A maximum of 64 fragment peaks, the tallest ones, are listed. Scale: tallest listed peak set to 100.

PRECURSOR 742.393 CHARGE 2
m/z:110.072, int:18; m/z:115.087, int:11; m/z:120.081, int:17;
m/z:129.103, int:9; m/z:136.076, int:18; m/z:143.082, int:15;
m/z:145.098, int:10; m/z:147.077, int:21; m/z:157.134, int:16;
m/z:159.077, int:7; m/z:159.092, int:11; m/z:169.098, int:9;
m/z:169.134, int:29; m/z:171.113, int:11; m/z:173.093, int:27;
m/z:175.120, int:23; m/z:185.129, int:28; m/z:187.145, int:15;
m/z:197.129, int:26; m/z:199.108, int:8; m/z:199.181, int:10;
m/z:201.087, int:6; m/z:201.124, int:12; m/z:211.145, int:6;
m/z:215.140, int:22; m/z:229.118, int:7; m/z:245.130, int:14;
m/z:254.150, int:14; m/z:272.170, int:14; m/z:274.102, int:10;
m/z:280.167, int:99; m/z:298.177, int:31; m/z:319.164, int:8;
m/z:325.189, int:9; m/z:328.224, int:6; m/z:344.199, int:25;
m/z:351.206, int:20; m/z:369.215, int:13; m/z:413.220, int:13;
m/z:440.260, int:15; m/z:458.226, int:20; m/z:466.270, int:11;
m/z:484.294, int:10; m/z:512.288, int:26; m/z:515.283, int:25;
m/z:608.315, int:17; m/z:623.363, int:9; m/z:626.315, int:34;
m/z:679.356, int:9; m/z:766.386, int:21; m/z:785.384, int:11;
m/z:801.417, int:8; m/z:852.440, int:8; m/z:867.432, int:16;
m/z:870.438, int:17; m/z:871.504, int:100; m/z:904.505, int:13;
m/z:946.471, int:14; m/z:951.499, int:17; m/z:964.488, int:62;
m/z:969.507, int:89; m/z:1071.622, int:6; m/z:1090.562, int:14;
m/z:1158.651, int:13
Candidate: LASADPAPFVPVTAAG - 0.90
Explained intensity: 42%; Source protein: Long-chain-fatty-acid--CoA ligase (lcfB1, A0ABY3YSN3); Residues: 629-644
Ions assigned:
120.081  immonium F
147.077  y2
157.134  a2
185.129  b2
254.150  b3-H2O
274.102  internal SAD
280.167  internal PVT-H2O
298.177  internal PVT
319.164  y4
325.189  b4-H2O
344.199  internal PFV
369.215  internal PVTA
413.220  internal PAPF
458.226  b5
512.288  internal PAPFV
515.283  y6
626.315  b7
870.438  b9
951.499  b10-H2O
969.507  b10

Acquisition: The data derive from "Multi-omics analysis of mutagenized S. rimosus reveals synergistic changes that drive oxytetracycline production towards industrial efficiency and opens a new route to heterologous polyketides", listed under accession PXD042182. The sample was obtained from Streptomyces rimosus subsp. rimosus. Conditions of this sample: material: cells. Protein digestion was performed with trypsin. Analysis was carried out on Q Exactive HF. The peak lists were processed by MaxQuant, which moves fragments of known charge to their 1+ m/z.